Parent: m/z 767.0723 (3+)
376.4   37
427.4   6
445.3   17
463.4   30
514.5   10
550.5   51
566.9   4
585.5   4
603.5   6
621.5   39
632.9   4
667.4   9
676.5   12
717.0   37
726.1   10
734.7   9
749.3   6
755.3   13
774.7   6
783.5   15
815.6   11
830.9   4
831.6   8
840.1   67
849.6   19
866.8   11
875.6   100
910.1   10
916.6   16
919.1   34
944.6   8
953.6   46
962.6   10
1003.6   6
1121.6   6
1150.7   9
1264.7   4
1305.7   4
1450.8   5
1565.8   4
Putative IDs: {"(+229.16)-SQPC(+57.02)LTSFNSVDIASSK(+229.16)": "99%"}
PTMs: a TMT 6/10/11-plex tag on the N-terminus, carbamidomethylation on C4 and a TMT 6/10/11-plex tag on K17; Intensity explained: 94%; Protein's organism: Homo sapiens; Observed mass: 2298.195 Da; Order taken from the database: S1-Q2, P3-L5
Fragment matches:
m/z 376.4: y1
m/z 427.4: b2-H2O
m/z 445.3: b2
m/z 463.4: y2
m/z 514.5: a3
m/z 550.5: y3
m/z 603.5: y4-H2O
m/z 621.5: y4
m/z 632.9: b9^2
m/z 667.4: b10-H2O^2
m/z 676.5: b10^2
m/z 717.0: b11-H2O^2
m/z 726.1: b11^2
m/z 734.7: y5 or y12-NH3^2
m/z 774.7: b12-H2O^2
m/z 783.5: b12^2
m/z 815.6: b5
m/z 830.9: b13-H2O^2
m/z 831.6: y6-H2O
m/z 840.1: b13^2
m/z 849.6: y6
m/z 866.8: b14-H2O^2
m/z 875.6: b14^2
m/z 910.1: b15-H2O^2
m/z 916.6: b6
m/z 919.1: b15^2
m/z 953.6: b16-H2O^2
m/z 962.6: b16^2
m/z 1003.6: b7
m/z 1150.7: b8
m/z 1264.7: b9
m/z 1450.8: b11
m/z 1565.8: b12

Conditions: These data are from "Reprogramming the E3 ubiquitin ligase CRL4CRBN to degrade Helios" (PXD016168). Organism: Homo sapiens. Sample conditions: run type: fraction series; strain: Jurkat; material: cells; health: T-cell acute lymphoblastic leukemia cell line; time: 4 hours; tmt channels: vehicle (DMSO) x3, ALV1 1 µM, ALV2 1 µM; fraction: 17. Cleaved with trypsin. Instrument and fragmentation method: Orbitrap Fusion Lumos, CID. Fragments were measured at unit resolution, so match them within 0.5 m/z.